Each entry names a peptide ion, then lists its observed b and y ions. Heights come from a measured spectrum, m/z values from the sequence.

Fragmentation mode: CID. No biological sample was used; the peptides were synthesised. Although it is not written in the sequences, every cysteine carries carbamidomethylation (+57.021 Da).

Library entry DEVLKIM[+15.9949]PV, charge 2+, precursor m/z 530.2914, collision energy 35
- 215.139: 579 <y2>
- 245.077: 490 <b2>
- 344.145: 420 <b3>
- 362.174: 60 <y3>
- 408.257: 90 <y7²⁺>
- 423.225: 30 <b7²⁺>
- 457.229: 250 <b4>
- 471.752: 110 <b8²⁺>
- 472.778: 20 <y8²⁺>
- 475.258: 100 <y4>
- 585.324: 60 <b5>
- 603.353: 370 <y5>
- 698.408: 80 <b6>
- 716.438: 739 <y6>
- 815.506: 420 <y7>
- 845.444: 999 <b7>
- 942.496: 20 <b8>

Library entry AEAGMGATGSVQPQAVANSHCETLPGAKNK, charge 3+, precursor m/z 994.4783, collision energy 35
- 389.251: 20 <y3>
- 460.186: 50 <b5>
- 517.208: 20 <b6>
- 588.245: 40 <b7>
- 614.362: 160 <y6>
- 627.817: 10 <y11²⁺>
- 671.333: 120 <y12²⁺>
- 689.292: 60 <b8>
- 727.446: 30 <y7>
- 728.354: 80 <y13²⁺>
- 746.314: 20 <b9>
- 763.873: 130 <y14²⁺>
- 813.407: 80 <y15²⁺>
- 828.494: 20 <y8>
- 833.346: 20 <b10>
- 848.925: 30 <y16²⁺>
- 912.955: 30 <y17²⁺>
- 932.414: 60 <b11>
- 957.536: 30 <y9>
- 961.481: 679 <y18²⁺>
- 1025.510: 260 <y19²⁺>
- 1060.473: 70 <b12>
- 1075.045: 250 <y20²⁺>
- 1077.471: 20 <b22²⁺>
- 1117.567: 20 <y10>
- 1118.561: 320 <y21²⁺>
- 1147.071: 959 <y22²⁺>
- 1157.526: 10 <b13>
- 1184.536: 60 <b24²⁺>
- 1197.595: 989 <y23²⁺>
- 1233.114: 300 <y24²⁺>
- 1254.626: 20 <y11>
- 1261.624: 999 <y25²⁺>
- 1327.145: 80 <y26²⁺>
- 1341.658: 10 <y12>
- 1355.655: 90 <y27²⁺>
- 1356.621: 40 <b15>
- 1391.174: 80 <y28²⁺>
- 1418.161: 20 <b29²⁺>
- 1455.690: 30 <b16>
- 1526.727: 20 <b17>

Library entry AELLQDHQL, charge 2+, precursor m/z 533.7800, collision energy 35
- 201.087: 500 <b2>
- 260.160: 30 <y2>
- 314.171: 619 <b3>
- 377.198: 20 <y6²⁺>
- 397.219: 160 <y3>
- 427.255: 380 <b4>
- 433.740: 749 <y7²⁺>
- 468.233: 200 <b8²⁺>
- 498.261: 50 <y8²⁺>
- 512.246: 639 <y4>
- 555.314: 160 <b5>
- 640.305: 999 <y5>
- 670.341: 70 <b6>
- 753.389: 749 <y6>
- 807.400: 60 <b7>
- 866.473: 779 <y7>
- 935.458: 40 <b8>

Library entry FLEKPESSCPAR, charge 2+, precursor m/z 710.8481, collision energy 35
- 261.160: 60 <b2>
- 343.209: 10 <y3>
- 390.202: 60 <b3>
- 452.203: 20 <y8²⁺>
- 503.239: 20 <y4>
- 516.251: 140 <y9²⁺>
- 518.297: 20 <b4>
- 580.772: 40 <y10²⁺>
- 590.271: 20 <y5>
- 637.314: 30 <y11²⁺>
- 677.304: 70 <y6>
- 744.393: 20 <b6>
- 806.346: 30 <y7>
- 903.399: 999 <y8>
- 1031.494: 60 <y9>
- 1078.487: 10 <b9>
- 1160.536: 50 <y10>

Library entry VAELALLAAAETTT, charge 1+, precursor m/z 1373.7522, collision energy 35
- 710.445: 75 <b7>
- 781.482: 200 <b8>
- 852.519: 400 <b9>
- 923.556: 599 <b10>
- 1052.599: 999 <b11>
- 1153.646: 749 <b12>
- 1254.694: 400 <b13>

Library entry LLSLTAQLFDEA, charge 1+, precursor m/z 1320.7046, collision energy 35
- 594.277: 20 <y5>
- 599.376: 40 <b6>
- 722.336: 160 <y6>
- 727.435: 140 <b7>
- 793.373: 50 <y7>
- 840.519: 280 <b8>
- 894.420: 80 <y8>
- 987.587: 440 <b9>
- 1007.504: 60 <y9>
- 1094.536: 120 <y10>
- 1102.614: 549 <b10>
- 1231.657: 999 <b11>

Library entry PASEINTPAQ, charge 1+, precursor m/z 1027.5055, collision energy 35
- 315.166: 81 <y3>
- 385.172: 113 <b4>
- 416.214: 64 <y4>
- 498.256: 210 <b5>
- 530.257: 81 <y5>
- 612.299: 177 <b6>
- 643.341: 113 <y6>
- 713.346: 999 <b7>
- 772.384: 97 <y7>
- 810.399: 97 <b8>
- 859.416: 145 <y8>
- 881.436: 483 <b9>

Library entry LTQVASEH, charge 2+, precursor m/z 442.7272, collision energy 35
- 156.077: 130 <y1>
- 215.139: 420 <b2>
- 285.119: 70 <y2>
- 335.661: 619 <y6²⁺>
- 343.198: 290 <b3>
- 372.151: 430 <y3>
- 386.185: 180 <y7²⁺>
- 513.303: 210 <b5>
- 542.257: 649 <y5>
- 600.335: 30 <b6>
- 670.315: 999 <y6>
- 729.378: 20 <b7>
- 771.363: 100 <y7>

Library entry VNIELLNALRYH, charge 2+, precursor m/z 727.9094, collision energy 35
- 214.119: 40 <b2>
- 319.140: 290 <y2>
- 327.203: 180 <b3>
- 456.245: 300 <b4>
- 475.241: 529 <y3>
- 500.290: 50 <y8²⁺>
- 564.812: 130 <y9²⁺>
- 569.329: 330 <b5>
- 588.325: 490 <y4>
- 621.354: 929 <y10²⁺>
- 650.375: 20 <b11²⁺>
- 659.362: 380 <y5>
- 678.375: 20 <y11²⁺>
- 682.413: 170 <b6>
- 773.405: 979 <y6>
- 796.456: 60 <b7>
- 867.493: 240 <b8>
- 886.489: 789 <y7>
- 980.578: 130 <b9>
- 999.573: 480 <y8>
- 1128.616: 549 <y9>
- 1136.679: 999 <b10>
- 1241.700: 250 <y10>
- 1299.742: 959 <b11>

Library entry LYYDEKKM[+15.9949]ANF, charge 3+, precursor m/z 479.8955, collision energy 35
- 277.155: 80 <b2>
- 442.221: 150 <y7²⁺>
- 470.742: 10 <b7²⁺>
- 499.734: 30 <y8²⁺>
- 555.245: 40 <b4>
- 581.266: 999 <y9²⁺>
- 636.800: 10 <b10²⁺>
- 662.798: 200 <y10²⁺>